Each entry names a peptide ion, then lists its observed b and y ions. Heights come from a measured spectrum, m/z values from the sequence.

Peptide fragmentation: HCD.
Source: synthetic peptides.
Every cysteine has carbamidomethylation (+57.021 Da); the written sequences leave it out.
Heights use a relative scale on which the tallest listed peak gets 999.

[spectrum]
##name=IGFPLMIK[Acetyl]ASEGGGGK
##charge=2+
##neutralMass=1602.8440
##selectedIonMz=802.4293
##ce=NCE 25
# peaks
171.113 20 "b2"
318.177 60 "y4"
375.199 40 "y5"
415.234 40 "b4"
504.241 20 "y6"
528.318 40 "b5"
538.774 20 "y11^2+"
591.273 70 "y7"
643.844 999 "b12^2+"
659.359 90 "b6"
662.310 130 "y8"
717.376 250 "y14^2+"
745.887 30 "y15^2+"
772.443 60 "b7"
832.416 200 "y9"
942.548 40 "b8"
945.500 180 "y10"
1013.585 20 "b9"
1076.541 160 "y11"
1189.625 50 "y12"
1286.677 180 "y13"
1490.767 10 "y15"

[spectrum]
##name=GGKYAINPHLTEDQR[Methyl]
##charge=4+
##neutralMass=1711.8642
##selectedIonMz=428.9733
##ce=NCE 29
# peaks
136.074 290 "imm. Y"
189.135 180 "y1"
243.145 80 "b3"
317.193 999 "y2"
388.201 150 "y6^2+"
406.208 110 "b4"
432.220 250 "y3"
456.730 460 "y7^2+"
469.746 60 "b9^2+"
477.246 839 "b5"
505.257 280 "y8^2+"
526.288 20 "b10^2+"
561.263 120 "y4"
562.278 150 "y9^2+"
576.812 20 "b11^2+"
590.330 190 "b6"
662.310 330 "y5"
775.394 380 "y6"
801.425 20 "b8"
912.453 60 "y7"

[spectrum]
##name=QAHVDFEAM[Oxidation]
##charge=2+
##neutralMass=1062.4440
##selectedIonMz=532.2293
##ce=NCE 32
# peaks
166.053 999 "y1"
237.090 340 "y2"
337.162 150 "b3"
436.230 70 "b4"
551.257 90 "b5"
698.326 100 "b6"
827.368 160 "b7"
898.405 100 "b8"

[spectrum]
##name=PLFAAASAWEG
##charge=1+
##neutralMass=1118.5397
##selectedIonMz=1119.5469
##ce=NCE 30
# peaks
211.144 529 "b2"
358.213 809 "b3"
391.161 70 "y3"
429.250 999 "b4"
500.287 899 "b5"
571.324 739 "b6"
658.356 420 "b7"
729.393 200 "b8"
1044.515 160 "b10"

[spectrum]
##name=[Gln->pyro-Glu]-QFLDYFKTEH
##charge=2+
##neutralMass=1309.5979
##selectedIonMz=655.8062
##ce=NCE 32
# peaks
156.077 999 "y1"
259.108 70 "b2"
331.169 40 "y5^2+"
372.192 310 "b3"
386.167 360 "y3"
412.701 320 "y6^2+"
470.214 270 "y7^2+"
487.219 619 "b4"
514.262 440 "y4"
526.756 230 "y8^2+"
600.290 20 "y9^2+"
650.282 140 "b5"
661.330 599 "y5"
797.350 30 "b6"
824.394 350 "y6"
939.421 390 "y7"
1026.493 90 "b8"
1052.505 40 "y8"
1155.536 80 "b9"

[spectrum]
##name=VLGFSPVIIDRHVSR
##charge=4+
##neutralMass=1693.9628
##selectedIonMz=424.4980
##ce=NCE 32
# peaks
175.119 110 "y1"
213.160 100 "b2"
262.151 40 "y2"
270.181 20 "b3"
327.693 240 "y5^2+"
361.219 30 "y3"
385.207 70 "y6^2+"
397.903 190 "y10^3+"
426.914 10 "y11^3+"
441.749 330 "y7^2+"
498.291 999 "y8^2+"
504.282 40 "b5"
547.825 370 "y9^2+"
596.352 729 "y10^2+"
601.334 30 "b6"
639.867 539 "y11^2+"
654.379 60 "y5"
713.402 90 "y12^2+"
741.912 270 "y13^2+"

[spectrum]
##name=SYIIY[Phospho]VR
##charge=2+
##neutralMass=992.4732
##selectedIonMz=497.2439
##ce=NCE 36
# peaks
175.119 210 "y1"
251.103 310 "b2"
274.187 60 "y2"
315.654 20 "y4^2+"
364.187 30 "b3"
517.217 400 "y3"
630.301 999 "y4"
743.385 859 "y5"
906.448 10 "y6"

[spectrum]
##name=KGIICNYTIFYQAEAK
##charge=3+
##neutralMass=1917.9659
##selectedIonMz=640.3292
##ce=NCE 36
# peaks
147.113 280 "y1"
186.124 30 "b2"
218.150 390 "y2"
299.208 180 "b3"
347.193 150 "y3"
412.292 470 "b4"
418.230 599 "y4"
425.218 40 "b7^2+"
475.742 120 "b8^2+"
546.288 380 "y5"
572.323 280 "b5"
686.365 500 "b6"
709.352 779 "y6"
849.429 340 "b7"
856.420 999 "y7"
950.476 410 "b8"
969.504 310 "y8"
1063.560 190 "b9"
1070.552 120 "y9"

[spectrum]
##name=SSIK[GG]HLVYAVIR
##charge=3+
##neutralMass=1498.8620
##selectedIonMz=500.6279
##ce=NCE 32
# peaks
175.071 110 "b2"
175.119 170 "y1"
288.203 90 "y2"
311.190 40 "y5^2+"
334.180 60 "b5^2+"
387.271 150 "y3"
390.722 50 "b6^2+"
440.256 30 "b7^2+"
458.309 360 "y4"
485.795 130 "y8^2+"
606.864 240 "y9^2+"
621.372 999 "y5"
663.406 140 "y10^2+"
667.352 110 "b5"
706.922 60 "y11^2+"
720.440 330 "y6"
780.436 80 "b6"
833.524 160 "y7"
879.505 50 "b7"
970.583 170 "y8"

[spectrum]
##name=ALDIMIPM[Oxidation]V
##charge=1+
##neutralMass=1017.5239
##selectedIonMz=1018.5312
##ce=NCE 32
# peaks
185.128 20 "b2"
265.122 90 "y2"
300.155 180 "b3"
362.174 999 "y3"
413.239 250 "b4"
475.258 50 "y4"
544.280 260 "b5"
606.299 10 "y5"
657.364 30 "b6"

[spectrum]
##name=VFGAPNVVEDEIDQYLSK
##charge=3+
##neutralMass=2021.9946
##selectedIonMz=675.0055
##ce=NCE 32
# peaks
147.113 157 "y1"
234.145 180 "y2"
247.144 528 "b2"
304.166 561 "b3"
347.229 123 "y3"
375.203 326 "b4"
472.255 67 "b5"
510.292 359 "y4"
586.298 954 "b6"
638.351 326 "y5"
685.367 999 "b7"
753.378 864 "y6"
784.435 90 "b8"
824.907 348 "y14^2+"
866.462 438 "y7"
995.504 236 "y8"
1028.505 90 "b10"
1110.531 517 "y9"
1157.547 123 "b11"
1239.574 864 "y10"
1338.642 404 "y11"

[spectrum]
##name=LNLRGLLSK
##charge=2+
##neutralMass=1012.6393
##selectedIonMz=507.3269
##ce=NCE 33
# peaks
147.113 736 "y1"
228.134 210 "b2"
234.145 828 "y2"
334.216 26 "b6^2+"
347.229 276 "y3"
434.274 39 "b8^2+"
450.785 184 "y8^2+"
460.313 92 "y4"
497.319 105 "b4"
517.334 53 "y5"
554.341 79 "b5"
667.425 644 "b6"
673.436 53 "y6"
780.509 999 "b7"
867.541 500 "b8"
900.562 302 "y8"

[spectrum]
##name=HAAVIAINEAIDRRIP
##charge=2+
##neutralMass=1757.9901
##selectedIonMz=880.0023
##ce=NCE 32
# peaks
209.103 480 "b2"
280.140 310 "b3"
379.209 470 "b4"
385.256 90 "y3"
492.293 220 "b5"
541.357 999 "y4"
563.330 240 "b6"
634.359 80 "y11^2+"
676.414 100 "b7"
690.902 90 "y12^2+"
765.929 529 "b14^2+"
775.954 130 "y14^2+"
811.473 160 "y15^2+"
822.471 250 "b15^2+"
840.505 90 "y7"
919.500 130 "b9"
990.537 90 "b10"

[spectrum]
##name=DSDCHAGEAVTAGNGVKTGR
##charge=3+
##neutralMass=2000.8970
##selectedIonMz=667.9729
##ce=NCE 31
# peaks
175.119 60 "y1"
232.140 50 "y2"
309.190 180 "y6^2+"
333.188 110 "y3"
366.212 90 "y7^2+"
394.722 240 "y8^2+"
430.241 210 "y9^2+"
461.283 470 "y4"
472.164 260 "b9^2+"
480.765 440 "y10^2+"
521.698 80 "b10^2+"
560.352 100 "y5"
572.222 70 "b11^2+"
615.183 90 "b5"
617.373 470 "y6"
658.849 300 "y14^2+"
686.220 210 "b6"
694.368 470 "y15^2+"
721.784 70 "b15^2+"
731.416 190 "y7"
762.898 340 "y16^2+"
788.437 739 "y8"
859.474 519 "y9"
872.284 340 "b8"
943.321 999 "b9"
960.522 559 "y10"
1042.389 549 "b10"
1130.628 70 "y12"